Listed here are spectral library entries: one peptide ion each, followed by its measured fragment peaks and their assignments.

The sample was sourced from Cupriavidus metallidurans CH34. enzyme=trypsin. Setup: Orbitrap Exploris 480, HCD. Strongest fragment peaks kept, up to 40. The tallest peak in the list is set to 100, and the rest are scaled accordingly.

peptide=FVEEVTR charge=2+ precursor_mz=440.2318
120.081 , 100 <immonium F>
633.319 , 74 <y(5)+>
219.149 , 57 <a(2)+>
732.388 , 17 <y(6)+>
504.277 , 17 <y(4)+>
853.395 , 17
155.081 , 16
175.119 , 14 <y(1)+>
427.203 , 14
375.235 , 9 <y(3)+>
615.308 , 9 <y(5)-H2O+>
127.086 , 9
136.075 , 9
426.700 , 8
247.143 , 7 <b(2)+>
852.393 , 7
259.140 , 7 <y(2)-NH3+>
183.149 , 7
276.165 , 5 <y(2)+>
110.071 , 5
259.092 , 5 <internal-EE>
201.123 , 4 <internal-VT>
756.352 , 4
684.304 , 3
158.092 , 3 <y(1)-NH3+>
361.182 , 3
358.159 , 3 <internal-VEE>
486.266 , 2 <y(4)-H2O+>
223.107 , 2
337.221 , 2
490.227 , 2
229.118 , 2 <internal-VE>
755.342 , 2
112.087 , 2 <immonium R-NH3>
129.102 , 2
358.209 , 2 <y(3)-NH3+>
141.102 , 2
252.133 , 2
211.144 , 2
169.097 , 2
Probability: 99%

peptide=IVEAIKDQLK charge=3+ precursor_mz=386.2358
129.102 , 100 <y(1)-H2O+>
147.112 , 48 <y(1)+>
130.086 , 32 <y(1)-NH3+>
173.128 , 32
201.123 , 30
185.164 , 27 <a(2)+>
600.333 , 25
233.128 , 19
673.309 , 19
815.496 , 17 <y(7)+>
503.282 , 17 <y(4)+>
631.379 , 17 <y(5)+>
510.254 , 15
229.118 , 13
175.119 , 12
674.326 , 12
136.076 , 12
294.181 , 11
744.461 , 10 <y(6)+>
284.123 , 10
263.656 , 10
463.770 , 10 <y(8)-H2O++>
456.257 , 10
388.257 , 9 <y(3)+>
395.228 , 9 <b(4)-H2O+>
376.151 , 9
728.433 , 8
242.186 , 8 <y(2)-H2O+>
472.775 , 8 <y(8)++>
408.252 , 8 <y(7)++>
157.134 , 8
300.155 , 7 <internal-VEA>
458.308 , 7
312.179 , 7
218.150 , 7
345.222 , 7
380.146 , 6
569.342 , 6
213.159 , 6 <b(2)+>
235.118 , 6
Probability: 99%

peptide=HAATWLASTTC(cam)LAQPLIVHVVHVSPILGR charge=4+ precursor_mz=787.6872
818.506 , 100 <y(15)++>
977.588 , 65 <y(9)+>
1213.717 , 48 <y(11)+>
878.521 , 47 <y(8)+>
874.026 , 47 <y(16)-NH3++>
751.388 , 41 <b(7)+>
680.351 , 39 <b(6)+>
642.394 , 36 <y(6)+>
1076.658 , 34 <y(10)+>
567.267 , 27 <b(5)+>
1312.791 , 26 <y(12)+>
918.055 , 25 <y(17)++>
511.756 , 24 <b(10)-H2O++>
324.228 , 24 <internal-PLI>
502.751 , 23
741.462 , 23 <y(7)+>
607.363 , 22 <y(11)++>
376.199 , 20 <b(7)++>
461.232 , 19 <b(9)-H2O++>
659.424 , 19 <internal-PLIVHV>
555.361 , 18 <y(5)+>
560.357 , 17 <internal-PLIVH>
820.401 , 17
1636.016 , 17 <y(15)+>
873.532 , 16 <y(16)-H2O++>
838.419 , 15 <b(8)+>
246.127 , 15
656.896 , 15 <y(12)++>
340.679 , 14 <b(6)++>
546.256 , 13
237.134 , 13 <internal-VH>
713.441 , 13 <y(13)++>
315.202 , 12
1054.617 , 12 <y(19)++>
1200.547 , 12 <b(11)+>
336.203 , 12 <internal-VHV>
1022.507 , 12 <b(10)-H2O+>
473.210 , 11
423.296 , 11 <internal-PLIV>
1109.536 , 11
Probability: 99%

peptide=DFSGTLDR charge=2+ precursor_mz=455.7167
235.107 , 100 <a(2)+>
648.330 , 65 <y(6)+>
120.081 , 46 <immonium F>
129.102 , 39
175.119 , 29 <y(1)+>
157.133 , 25
561.298 , 23 <y(5)+>
256.129 , 17
171.149 , 13
175.087 , 13
147.113 , 12
136.076 , 10
263.102 , 9 <b(2)+>
110.071 , 8
630.318 , 8 <y(6)-H2O+>
130.086 , 8
329.127 , 8
384.223 , 7
141.102 , 7
217.098 , 7
185.128 , 7
504.273 , 6 <y(4)+>
133.043 , 6
226.119 , 5
403.233 , 5 <y(3)+>
311.171 , 5
190.086 , 5
102.055 , 5
169.097 , 5
130.065 , 5
197.128 , 5
572.339 , 5
483.203 , 5
400.163 , 4
273.120 , 4 <y(2)-NH3+>
832.472 , 4
201.123 , 4
290.145 , 4 <y(2)+>
555.256 , 4
232.074 , 4
Probability: 99%